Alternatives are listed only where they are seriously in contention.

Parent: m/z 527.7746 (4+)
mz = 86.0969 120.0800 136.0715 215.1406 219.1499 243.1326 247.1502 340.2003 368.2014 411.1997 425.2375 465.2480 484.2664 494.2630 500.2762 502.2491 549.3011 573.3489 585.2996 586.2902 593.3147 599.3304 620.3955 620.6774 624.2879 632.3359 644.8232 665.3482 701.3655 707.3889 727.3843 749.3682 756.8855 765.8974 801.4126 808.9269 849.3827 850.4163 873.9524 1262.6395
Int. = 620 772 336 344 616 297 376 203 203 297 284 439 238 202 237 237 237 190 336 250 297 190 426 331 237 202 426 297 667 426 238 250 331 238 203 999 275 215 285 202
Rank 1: QAAPPIELDAVWEDIRER (prob. 90%)
Modifications: none
Calculated mass: 2107.0698 Da
Error: -0.2 ppm
Matched intensity: 30%
Cleavages seen: 7 of 17
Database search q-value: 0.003
From protein: Pre-mRNA-processing factor 40 homolog A (PRPF40A, O75400)
Species: Homo sapiens
Observed mass: 2107.069 Da
Order taken from the database: Q1-P4, D9-V11, W12-D14, I15-R18
Peaks accounted for:
86.0969 → immonium L/I
340.2003 → a4
368.2014 → b4
465.2480 → b5
502.2491 → y7²⁺
573.3489 → y4
644.8232 → y10²⁺
701.3655 → y11²⁺
707.3889 → b7
756.8855 → y12-H2O²⁺
765.8974 → y12²⁺

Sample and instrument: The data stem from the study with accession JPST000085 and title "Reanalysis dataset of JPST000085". Organism of origin: Homo sapiens. The sample: strain: 585A1 induced pluripotent stem cell line; material: cells. Enzymatic digestion was performed using trypsin. Measured on TripleTOF 5600.